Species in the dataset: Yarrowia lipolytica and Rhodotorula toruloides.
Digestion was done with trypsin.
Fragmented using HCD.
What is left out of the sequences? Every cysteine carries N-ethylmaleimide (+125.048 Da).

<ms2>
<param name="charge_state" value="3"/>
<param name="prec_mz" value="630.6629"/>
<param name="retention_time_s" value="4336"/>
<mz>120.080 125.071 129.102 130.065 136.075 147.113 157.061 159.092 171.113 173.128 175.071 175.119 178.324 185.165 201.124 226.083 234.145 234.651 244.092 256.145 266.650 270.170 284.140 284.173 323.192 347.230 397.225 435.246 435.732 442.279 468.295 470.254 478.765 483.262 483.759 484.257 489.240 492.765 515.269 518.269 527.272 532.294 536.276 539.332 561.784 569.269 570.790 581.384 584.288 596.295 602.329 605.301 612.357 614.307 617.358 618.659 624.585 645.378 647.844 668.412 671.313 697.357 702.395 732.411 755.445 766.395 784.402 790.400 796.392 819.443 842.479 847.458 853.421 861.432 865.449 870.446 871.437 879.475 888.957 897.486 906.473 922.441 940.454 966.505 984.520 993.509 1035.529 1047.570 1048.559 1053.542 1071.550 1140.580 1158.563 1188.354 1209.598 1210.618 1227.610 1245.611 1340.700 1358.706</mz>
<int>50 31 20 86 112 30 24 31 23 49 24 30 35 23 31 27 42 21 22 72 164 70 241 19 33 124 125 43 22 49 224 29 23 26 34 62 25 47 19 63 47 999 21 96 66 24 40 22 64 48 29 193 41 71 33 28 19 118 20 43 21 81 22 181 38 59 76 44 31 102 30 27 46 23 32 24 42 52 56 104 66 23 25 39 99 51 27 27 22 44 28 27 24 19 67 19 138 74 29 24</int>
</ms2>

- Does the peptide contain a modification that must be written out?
  Yes, the peptide carries oxidation on M15.

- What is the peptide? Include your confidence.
  IGFEHISLSSSSLPM(ox)IR
Chance of being right: 0.99

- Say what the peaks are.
  175.119 (y1), 435.246 (y3), 532.294 (y4), 266.650 (y4++), 645.378 (y5), 323.192 (y5++), 732.411 (y6), 819.443 (y7), 906.473 (y8), 993.509 (y9), 888.957 (y16++), 171.113 (b2), 584.288 (b5), 784.402 (b7), 897.486 (b8), 984.520 (b9), 492.765 (b9++), 1071.550 (b10), 536.276 (b10++), 1245.611 (b12), 1358.706 (b13), 468.295 (y4-CH4SO), 515.269 (y4-NH3), 234.651 (y4-CH4SO++), 581.384 (y5-CH4SO), 668.412 (y6-CH4SO), 755.445 (y7-CH4SO), 842.479 (y8-CH4SO), 766.395 (b7-H2O), 879.475 (b8-H2O), 966.505 (b9-H2O), 483.759 (b9-H2O++), 1053.542 (b10-H2O), 527.272 (b10-H2O++), 1140.580 (b11-H2O), 570.790 (b11-H2O++), 1227.610 (b12-H2O), 614.307 (b12-H2O++), 1340.700 (b13-H2O), 157.061 (int(SS-H2O)), 173.128 (int(IS-CO)), 175.071 (int(SS)), 201.124 (int(IS)), 120.080 (Imm-F)